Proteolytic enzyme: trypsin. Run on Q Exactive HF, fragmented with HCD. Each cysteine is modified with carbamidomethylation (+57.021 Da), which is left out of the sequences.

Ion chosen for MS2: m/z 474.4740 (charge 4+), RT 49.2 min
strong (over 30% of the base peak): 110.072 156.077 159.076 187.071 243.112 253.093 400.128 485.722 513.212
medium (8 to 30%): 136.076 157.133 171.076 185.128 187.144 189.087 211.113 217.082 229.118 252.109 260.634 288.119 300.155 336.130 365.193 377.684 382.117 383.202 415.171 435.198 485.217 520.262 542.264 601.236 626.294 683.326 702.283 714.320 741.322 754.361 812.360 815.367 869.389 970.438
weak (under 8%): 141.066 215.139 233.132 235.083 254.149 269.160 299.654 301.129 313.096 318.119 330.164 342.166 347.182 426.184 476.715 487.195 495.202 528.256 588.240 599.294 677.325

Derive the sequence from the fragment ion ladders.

The precursor at m/z 474.4740 with charge 4+ has a neutral mass of 1893.867 Da.

Here is the y series, read from the C-terminus and starting from water plus a proton (19.018):
y1 156.077: +137.059 = H
y2 269.160: +113.083 = L/I
y3 383.202: +114.042 = N
y4 520.262: +137.060 = H
y5 683.326: +163.064 = Y
y6 754.361: +71.035 = A
y7 869.389: +115.028 = D
y8 970.438: +101.049 = T
End of the y ladder to MH+: 924.44 = an unassigned stretch

The b series goes from the N-terminus, and its starting value is a proton (1.007):
b2 253.093: +252.086 = a gap, perhaps D + H
b3 400.128: +147.035 = M(+15.99)
b4 513.212: +113.084 = L/I
b5 626.294: +113.082 = L/I
b6 741.322: +115.028 = D
b7 812.360: +71.038 = A

Given the precursor mass, the b ion at 812.360 and the y ion at 970.438 break bonds that are 113.08 apart: L/I

The steps fix <252.086>M[+15.9949]LLDALTDAYHNLH, where a mass stands for residues that they leave open. I and L are not distinguished.

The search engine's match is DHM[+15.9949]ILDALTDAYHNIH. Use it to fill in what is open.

252.086: DH, 252.086 by calculation
Peptide mass: 1893.868 Da (calculated).

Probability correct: 99%
Ions assigned:
  400.13 b3
  156.08 y1
  513.21 b4
  110.07 H immonium
  253.09 b2
  485.72 y8++
  187.07 int(DA)
  159.08 int(DA-CO)
  520.26 y4
  217.08 int(TD)
  336.13 b3-CH4SO
  157.13 int(AL-CO)
  252.11 int(HN)
  383.20 y3
  377.68 y6++
  136.08 Y immonium
  970.44 y8
  435.20 y7++
  869.39 y7
  754.36 y6
  741.32 b6
  683.33 y5
  382.12 b3-H2O
  365.19 y3-H2O
  542.26 y9++
  288.12 int(TDA)
  485.22 a4
  229.12 int(LD)
  300.16 int(LDA)
  185.13 int(AL)
  189.09 int(TD-CO)
  626.29 b5
  187.14 int(LT-CO)
  812.36 b7
  260.63 y4++
  415.17 int(YHN)
  215.14 int(LT)
  342.17 y5++
  476.72 y8-H2O++
  269.16 y2
  495.20 b4-H2O
  301.13 int(YH)
  528.26 int(YHNI)
  235.08 b2-H2O
  487.20 int(DAYH)
  330.16 int(LTD)
  677.33 b6-CH4SO